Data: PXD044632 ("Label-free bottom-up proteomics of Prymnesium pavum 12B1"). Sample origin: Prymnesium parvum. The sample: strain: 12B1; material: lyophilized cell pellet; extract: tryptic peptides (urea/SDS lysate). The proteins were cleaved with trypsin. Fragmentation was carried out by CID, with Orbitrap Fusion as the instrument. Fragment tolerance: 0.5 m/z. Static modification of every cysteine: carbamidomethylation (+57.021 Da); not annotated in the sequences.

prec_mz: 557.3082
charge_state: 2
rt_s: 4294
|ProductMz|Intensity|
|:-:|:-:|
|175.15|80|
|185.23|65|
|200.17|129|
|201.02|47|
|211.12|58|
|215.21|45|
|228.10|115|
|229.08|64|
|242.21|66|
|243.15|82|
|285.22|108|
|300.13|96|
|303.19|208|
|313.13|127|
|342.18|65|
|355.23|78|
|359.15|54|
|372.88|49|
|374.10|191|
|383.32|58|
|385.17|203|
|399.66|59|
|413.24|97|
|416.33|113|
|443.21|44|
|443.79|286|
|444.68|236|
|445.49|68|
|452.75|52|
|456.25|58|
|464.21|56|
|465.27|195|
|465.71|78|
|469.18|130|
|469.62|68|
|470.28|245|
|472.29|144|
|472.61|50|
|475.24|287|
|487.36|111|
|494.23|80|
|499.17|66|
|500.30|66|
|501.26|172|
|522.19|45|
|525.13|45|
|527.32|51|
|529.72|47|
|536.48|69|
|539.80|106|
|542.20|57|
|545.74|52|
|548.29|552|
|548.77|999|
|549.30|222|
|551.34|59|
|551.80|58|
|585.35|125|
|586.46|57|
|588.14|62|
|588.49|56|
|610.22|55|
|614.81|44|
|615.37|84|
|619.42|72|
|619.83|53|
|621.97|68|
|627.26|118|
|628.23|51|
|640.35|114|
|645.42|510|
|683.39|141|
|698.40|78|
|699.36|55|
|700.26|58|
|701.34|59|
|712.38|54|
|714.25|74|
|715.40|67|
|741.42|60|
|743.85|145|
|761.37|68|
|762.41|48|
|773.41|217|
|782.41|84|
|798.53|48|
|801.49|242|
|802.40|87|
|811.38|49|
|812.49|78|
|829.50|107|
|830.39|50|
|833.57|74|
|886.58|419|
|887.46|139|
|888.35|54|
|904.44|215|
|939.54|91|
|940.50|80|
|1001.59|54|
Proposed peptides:
- ALQWQALQR | confident, 99%
Mods: none; Molecular formula: C50H80N16O13; Monoisotopic mass: 1112.6091 Da; Precursor mass error: -6.5 ppm; Bond coverage: 7 of 8; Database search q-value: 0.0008; From protein: Calponin-homology (CH) domain-containing protein (AB1Y20_004778, A0AB34J062); Location: 1003-1011; Neutral mass: 1112.602 Da; Order not shown by the fragments: A1-L2
Peak identities: 175.15 y(1); 303.19 y(2); 416.33 y(3); 487.36 y(4); 615.37 y(5); 801.49 y(6); 465.27 y(7) 2+; 185.23 b(2); 313.13 b(3); 499.17 b(4); 627.26 b(5); 698.40 b(6); 811.38 b(7); 939.54 b(8); 470.28 y(4)-NH3; 610.22 b(5)-NH3; 285.22 a(3) or y(2)-H2O; 548.77 parent-H2O 2+; 628.23 b(5) iso1; 802.40 y(6) iso1